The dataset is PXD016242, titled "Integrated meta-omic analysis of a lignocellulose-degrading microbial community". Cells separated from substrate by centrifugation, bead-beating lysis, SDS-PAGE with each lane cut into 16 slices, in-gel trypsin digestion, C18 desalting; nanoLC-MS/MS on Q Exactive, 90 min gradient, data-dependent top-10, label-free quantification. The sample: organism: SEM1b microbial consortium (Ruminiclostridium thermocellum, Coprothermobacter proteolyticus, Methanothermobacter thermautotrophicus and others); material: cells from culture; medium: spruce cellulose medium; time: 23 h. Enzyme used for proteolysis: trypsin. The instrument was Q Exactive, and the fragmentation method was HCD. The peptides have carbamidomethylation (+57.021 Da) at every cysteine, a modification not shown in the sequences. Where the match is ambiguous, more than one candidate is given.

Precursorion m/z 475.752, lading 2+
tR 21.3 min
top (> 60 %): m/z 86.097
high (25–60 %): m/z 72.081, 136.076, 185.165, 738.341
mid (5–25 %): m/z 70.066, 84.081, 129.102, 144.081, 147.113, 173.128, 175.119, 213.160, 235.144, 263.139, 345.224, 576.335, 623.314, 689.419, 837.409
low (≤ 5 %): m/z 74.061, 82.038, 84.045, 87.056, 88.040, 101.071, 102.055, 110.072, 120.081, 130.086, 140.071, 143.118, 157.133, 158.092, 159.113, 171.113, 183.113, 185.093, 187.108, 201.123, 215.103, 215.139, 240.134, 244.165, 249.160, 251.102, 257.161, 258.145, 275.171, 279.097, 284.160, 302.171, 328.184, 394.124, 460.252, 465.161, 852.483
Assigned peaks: y1 +R = 175.12, y3 +AV = 345.22, y4 +D = 460.25, y5 +Y = 623.31, y6 +D = 738.34, y7 +V = 837.41, b2 +LV = 213.16, b3 +D = 328.18, y1-NH3 = 158.09, y2-NH3 = 257.16, a2 = 185.17, AV-CO internal = 143.12, AV internal = 171.11, VD-CO internal = 187.11, VD internal = 215.10, DY-CO internal = 251.10, DY internal = 279.10, DYD internal = 394.12, DYDA internal = 465.16, imm(V) = 72.08, imm(L/I) = 86.10, imm(D) = 88.04, imm(Y) = 136.08
ID: LVDYDAVR (0.99)
Calculated mass: 949.4869 Da | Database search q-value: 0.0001 | From protein: Pyruvate:ferredoxin oxidoreductase (ydbK, F4LQW3) | Residues: 194-201 | Species: Tepidanaerobacter acetatoxydans | Order not shown by the fragments: A6-V7